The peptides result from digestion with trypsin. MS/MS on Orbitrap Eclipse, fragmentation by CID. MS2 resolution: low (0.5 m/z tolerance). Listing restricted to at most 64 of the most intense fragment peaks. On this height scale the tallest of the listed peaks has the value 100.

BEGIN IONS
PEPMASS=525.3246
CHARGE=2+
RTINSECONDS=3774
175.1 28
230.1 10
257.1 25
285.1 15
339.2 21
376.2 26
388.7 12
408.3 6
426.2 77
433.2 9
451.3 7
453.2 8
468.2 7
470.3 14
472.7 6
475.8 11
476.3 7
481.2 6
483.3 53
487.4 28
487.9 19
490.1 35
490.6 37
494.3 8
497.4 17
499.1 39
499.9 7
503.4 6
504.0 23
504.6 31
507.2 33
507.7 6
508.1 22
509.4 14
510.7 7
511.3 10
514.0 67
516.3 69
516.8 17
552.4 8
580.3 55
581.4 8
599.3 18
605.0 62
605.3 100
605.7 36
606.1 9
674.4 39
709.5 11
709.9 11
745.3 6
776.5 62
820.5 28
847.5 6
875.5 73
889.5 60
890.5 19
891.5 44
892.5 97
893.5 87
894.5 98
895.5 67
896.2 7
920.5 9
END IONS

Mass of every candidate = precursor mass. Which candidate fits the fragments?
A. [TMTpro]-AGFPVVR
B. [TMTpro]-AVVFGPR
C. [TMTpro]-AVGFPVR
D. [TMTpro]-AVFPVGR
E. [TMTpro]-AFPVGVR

A - [TMTpro]-AGFPVVR.

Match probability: 90%
Peak identities: 175.1 (y1), 470.3 (y4), 674.4 (y6), 376.2 (b1), 433.2 (b2), 580.3 (b3), 776.5 (b5), 875.5 (b6), 257.1 (y2-NH3), 453.2 (y4-NH3), 552.4 (a3), 847.5 (a6), 516.3 (precursor-H2O^2+), 581.4 (b3 13C)